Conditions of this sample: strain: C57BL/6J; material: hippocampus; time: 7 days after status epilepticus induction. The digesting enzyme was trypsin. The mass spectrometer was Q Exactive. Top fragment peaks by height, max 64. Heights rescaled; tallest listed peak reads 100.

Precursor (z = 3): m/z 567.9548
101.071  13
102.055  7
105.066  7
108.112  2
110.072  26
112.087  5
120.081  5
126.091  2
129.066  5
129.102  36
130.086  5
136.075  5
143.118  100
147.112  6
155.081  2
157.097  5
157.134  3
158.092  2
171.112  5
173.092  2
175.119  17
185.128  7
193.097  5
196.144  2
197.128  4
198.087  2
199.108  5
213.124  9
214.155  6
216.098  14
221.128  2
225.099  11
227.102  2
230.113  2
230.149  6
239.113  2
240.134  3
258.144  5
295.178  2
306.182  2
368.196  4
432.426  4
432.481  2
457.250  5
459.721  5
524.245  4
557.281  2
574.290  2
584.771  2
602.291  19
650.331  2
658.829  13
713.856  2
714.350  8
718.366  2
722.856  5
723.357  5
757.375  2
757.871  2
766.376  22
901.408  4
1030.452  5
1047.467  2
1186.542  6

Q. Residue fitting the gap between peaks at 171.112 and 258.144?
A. Peak-to-peak difference 87.032; matches serine (S), residue mass 87.032.

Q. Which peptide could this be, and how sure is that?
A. [Carbamidomethyl]-LSQIGVENTEENRR (0.85) / anything else (0.15)

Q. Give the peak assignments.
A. 101.071 Q immonium; 102.055 E immonium; 112.087 R-NH3 immonium; 129.102 internal GV-CO; 143.118 a1; 157.097 internal GV; 158.092 y1-NH3; 171.112 b1; 175.119 y1; 198.087 internal SQ-H2O; 216.098 internal SQ; 230.149 a2; 240.134 b2-H2O; 258.144 b2; 368.196 b3-H2O; 459.721 y7 2+; 524.245 y8 2+; 557.281 y4-NH3; 602.291 y10 2+; 658.829 y11 2+; 713.856 y12-H2O 2+; 714.350 y12-NH3 2+; 722.856 y12 2+; 723.357 y12 2+ 13C; 757.375 y13-H2O 2+; 757.871 y13-NH3 2+; 766.376 y13 2+; 901.408 y7-NH3; 1030.452 y8-NH3; 1047.467 y8; 1186.542 y10-NH3

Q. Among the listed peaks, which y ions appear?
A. y1, y7, y8, y10, y11, y12 and y13.

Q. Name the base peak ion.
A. What appears at m/z 143.118 is a1, namely the first residue (L), charge 1+, minus CO.

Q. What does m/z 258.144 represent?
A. Peak m/z 258.144 -> b2: the first 2 residues (LS), charge 1+.